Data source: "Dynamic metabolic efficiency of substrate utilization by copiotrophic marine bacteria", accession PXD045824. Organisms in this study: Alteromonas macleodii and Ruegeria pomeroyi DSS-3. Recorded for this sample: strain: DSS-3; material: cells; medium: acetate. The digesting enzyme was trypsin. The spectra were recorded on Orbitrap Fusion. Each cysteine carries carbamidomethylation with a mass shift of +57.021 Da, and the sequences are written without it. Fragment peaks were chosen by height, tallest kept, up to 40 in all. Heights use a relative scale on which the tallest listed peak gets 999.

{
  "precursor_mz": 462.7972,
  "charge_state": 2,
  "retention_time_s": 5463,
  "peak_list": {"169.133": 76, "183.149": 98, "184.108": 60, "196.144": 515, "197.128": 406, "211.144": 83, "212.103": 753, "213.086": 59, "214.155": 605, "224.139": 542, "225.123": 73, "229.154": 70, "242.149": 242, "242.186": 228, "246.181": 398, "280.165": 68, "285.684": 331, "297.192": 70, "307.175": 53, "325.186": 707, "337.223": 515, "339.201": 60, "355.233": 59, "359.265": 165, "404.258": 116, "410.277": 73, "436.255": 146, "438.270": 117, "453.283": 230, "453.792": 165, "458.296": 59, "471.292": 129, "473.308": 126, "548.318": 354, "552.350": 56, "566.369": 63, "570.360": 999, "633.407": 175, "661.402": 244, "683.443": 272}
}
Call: QIIPNLKV, 99%
Mods: none
Precursor error: -0.6 ppm
Protein's organism: Ruegeria pomeroyi
Neutral mass: 923.580 Da
Order taken from the database: Q1-I2
Identified fragments:
183.15  int. IP-CO
184.11  int. PN-CO
211.14  int. IP
212.10  int. PN
214.16  a2
224.14  b2-H2O
225.12  b2-NH3
229.15  y2-NH3
242.15  b2
242.19  int. LK
246.18  y2
285.68  y5^2
325.19  int. IPN
337.22  b3-H2O
355.23  b3
359.27  y3
404.26  b7^2
438.27  int. IIPN
453.28  int. PNLK
453.79  precursor-H2O^2
473.31  y4
548.32  b5-H2O
570.36  y5
661.40  b6-H2O
683.44  y6